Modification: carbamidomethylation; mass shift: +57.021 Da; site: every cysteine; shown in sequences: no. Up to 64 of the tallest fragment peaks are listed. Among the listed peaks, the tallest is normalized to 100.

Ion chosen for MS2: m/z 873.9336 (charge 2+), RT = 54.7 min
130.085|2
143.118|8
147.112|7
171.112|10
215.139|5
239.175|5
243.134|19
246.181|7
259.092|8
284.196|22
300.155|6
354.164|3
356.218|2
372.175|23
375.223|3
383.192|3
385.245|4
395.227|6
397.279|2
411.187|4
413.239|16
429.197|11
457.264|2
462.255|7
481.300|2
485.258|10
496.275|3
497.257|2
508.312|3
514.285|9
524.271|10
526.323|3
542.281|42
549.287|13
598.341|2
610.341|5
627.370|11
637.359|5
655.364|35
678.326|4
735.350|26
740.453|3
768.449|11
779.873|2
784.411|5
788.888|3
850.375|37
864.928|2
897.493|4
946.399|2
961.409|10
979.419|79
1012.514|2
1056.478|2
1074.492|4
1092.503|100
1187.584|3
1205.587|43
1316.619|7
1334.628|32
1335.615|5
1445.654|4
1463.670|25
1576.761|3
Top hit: GIIEEIIEDGESSEVK, probability 0.99
PTMs: none | Elemental formula: C74H123N17O31 | Theoretical neutral mass: 1745.8571 Da | Bond coverage: 14 of 15 | Order not shown by the fragments: G1-I2
Explained peaks:
y1-NH3 130.085
a2 143.118
y1 147.112
b2 171.112
internal-IE-CO 215.139
internal-IE 243.134
y2 246.181
internal-EE 259.092
b3 284.196
internal-IEE-H2O 354.164
internal-IIE 356.218
internal-IEE 372.175
y3 375.223
a4 385.245
b4-H2O 395.227
b4 413.239
y4 462.255
internal-IIEE 485.258
a5 514.285
b5-H2O 524.271
b5 542.281
y5 549.287
a6 627.370
b6-H2O 637.359
b6 655.364
y6 678.326
y7 735.350
a7 740.453
b7 768.449
y14-H2O++ 779.873
y14++ 788.888
y8 850.375
precursor-H2O++ 864.928
b8 897.493
y9-H2O 961.409
y9 979.419
b9 1012.514
y10-H2O 1074.492
y10 1092.503
y11-H2O 1187.584
y11 1205.587
y12-H2O 1316.619
y12 1334.628
y13-H2O 1445.654
y13 1463.670
y14 1576.761

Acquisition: Experimental condition: run type: standard. Spectra were acquired by HCD fragmentation. These are synthetic peptides, not a digest.